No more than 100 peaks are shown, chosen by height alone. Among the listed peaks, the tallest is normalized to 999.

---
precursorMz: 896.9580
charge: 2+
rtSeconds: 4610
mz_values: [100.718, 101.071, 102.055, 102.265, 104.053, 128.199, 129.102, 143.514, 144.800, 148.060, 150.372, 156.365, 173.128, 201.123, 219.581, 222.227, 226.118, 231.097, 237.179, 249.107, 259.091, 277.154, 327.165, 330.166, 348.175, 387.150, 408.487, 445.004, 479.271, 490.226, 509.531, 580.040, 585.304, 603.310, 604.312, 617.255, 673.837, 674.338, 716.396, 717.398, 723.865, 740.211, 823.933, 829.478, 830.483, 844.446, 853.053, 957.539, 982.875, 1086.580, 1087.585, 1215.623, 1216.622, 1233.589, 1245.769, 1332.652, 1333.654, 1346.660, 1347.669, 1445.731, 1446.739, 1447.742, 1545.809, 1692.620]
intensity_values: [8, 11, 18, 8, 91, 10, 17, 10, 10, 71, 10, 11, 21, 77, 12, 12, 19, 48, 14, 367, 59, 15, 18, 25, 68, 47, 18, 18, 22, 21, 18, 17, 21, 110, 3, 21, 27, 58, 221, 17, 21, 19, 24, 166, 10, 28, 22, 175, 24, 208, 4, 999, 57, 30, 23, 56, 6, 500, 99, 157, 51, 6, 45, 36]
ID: LPQTYIIQEEMVVTE
Certainty: 98%
Modifications: none
Formula: C80H129N17O27S
Monoisotopic mass: 1791.8965 Da
Precursor mass error: +2.8 ppm
Intensity explained: 85%
Cleavages seen: 10 of 14
Precursor neutral mass: 1791.901 Da
Fragment matches: 101.071: imm(Q), 102.055: imm(E), 104.053: imm(M), 148.060: y1, 173.128: internal VT-28, 201.123: internal VT, 226.118: internal PQ, 231.097: y2-18, 249.107: y2, 259.091: internal EE, 277.154: internal YI, 327.165: internal PQT, 330.166: y3-18, 348.175: y3, 387.150: internal QEE, 490.226: internal PQTY, 585.304: b5-18, 603.310: b5, 604.312: b5 isotope, 716.396: b6, 717.398: b6 isotope, 829.478: b7, 830.483: b7 isotope, 957.539: b8, 1086.580: b9, 1087.585: b9 isotope, 1215.623: b10, 1216.622: b10 isotope, 1346.660: b11, 1347.669: b11 isotope, 1445.731: b12, 1446.739: b12 isotope, 1447.742: b12 2nd isotope

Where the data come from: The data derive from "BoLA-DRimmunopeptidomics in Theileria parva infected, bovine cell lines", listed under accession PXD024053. Biological source: Bos taurus. Undigested sample; no protease applied.